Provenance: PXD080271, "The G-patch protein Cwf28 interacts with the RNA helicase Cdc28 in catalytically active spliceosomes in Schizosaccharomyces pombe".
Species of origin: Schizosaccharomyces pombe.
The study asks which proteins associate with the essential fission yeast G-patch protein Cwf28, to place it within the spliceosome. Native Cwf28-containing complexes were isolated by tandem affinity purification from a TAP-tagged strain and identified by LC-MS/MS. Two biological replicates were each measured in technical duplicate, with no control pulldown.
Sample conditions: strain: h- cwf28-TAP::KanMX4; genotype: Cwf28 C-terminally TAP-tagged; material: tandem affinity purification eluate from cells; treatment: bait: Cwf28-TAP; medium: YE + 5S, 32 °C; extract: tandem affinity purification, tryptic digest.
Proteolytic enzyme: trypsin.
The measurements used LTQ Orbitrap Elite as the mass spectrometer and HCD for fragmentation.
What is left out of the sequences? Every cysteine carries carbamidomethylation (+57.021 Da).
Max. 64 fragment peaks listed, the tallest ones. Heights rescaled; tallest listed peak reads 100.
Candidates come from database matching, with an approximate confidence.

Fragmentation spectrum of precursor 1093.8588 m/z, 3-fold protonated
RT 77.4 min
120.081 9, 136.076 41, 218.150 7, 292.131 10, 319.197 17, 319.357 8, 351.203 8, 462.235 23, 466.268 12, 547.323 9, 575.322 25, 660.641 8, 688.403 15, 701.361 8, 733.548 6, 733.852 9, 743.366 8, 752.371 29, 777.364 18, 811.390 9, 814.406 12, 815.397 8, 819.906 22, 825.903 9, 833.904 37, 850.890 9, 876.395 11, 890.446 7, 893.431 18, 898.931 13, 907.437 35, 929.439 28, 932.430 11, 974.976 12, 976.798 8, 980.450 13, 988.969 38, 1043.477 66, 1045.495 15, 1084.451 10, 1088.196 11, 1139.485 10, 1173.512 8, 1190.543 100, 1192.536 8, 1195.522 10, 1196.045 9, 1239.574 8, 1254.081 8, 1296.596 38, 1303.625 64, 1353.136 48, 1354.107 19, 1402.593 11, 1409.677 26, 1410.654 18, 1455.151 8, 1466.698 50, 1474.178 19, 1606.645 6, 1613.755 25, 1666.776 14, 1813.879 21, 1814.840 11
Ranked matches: {"LGYQLLSDLRDDNYFYLFNDNSFFTAK": "almost certain, 99%"}
PTMs: none; Precursor mass error: -0.4 ppm; Backbone bonds with an ion: 15 of 26; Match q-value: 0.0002; Protein match: Pre-mRNA-splicing factor spp42 (spp42, O14187); Protein positions: 260-286; Organism: Schizosaccharomyces pombe
Peak identities: [(120.081, "imm(F)"), (136.076, "imm(Y)"), (218.150, "y2+"), (292.131, "YQ internal"), (319.197, "y3+"), (462.235, "b4+"), (466.268, "y4+"), (547.323, "a5+"), (575.322, "b5+"), (688.403, "b6+"), (733.852, "y12++"), (743.366, "b13-H2O++"), (752.371, "b13++"), (814.406, "y7+"), (833.904, "b14++"), (890.446, "b8+"), (898.931, "b15-NH3++"), (907.437, "b15++"), (929.439, "y8+"), (980.450, "b16-NH3++"), (988.969, "b16++"), (1043.477, "y9+"), (1045.495, "b17++"), (1088.196, "prec-NH3+++"), (1173.512, "y10-NH3+"), (1190.543, "y10+"), (1296.596, "y21++"), (1303.625, "y11+"), (1353.136, "y22++"), (1409.677, "y23++"), (1466.698, "y12+"), (1613.755, "y13+"), (1666.776, "b14+"), (1813.879, "b15+")]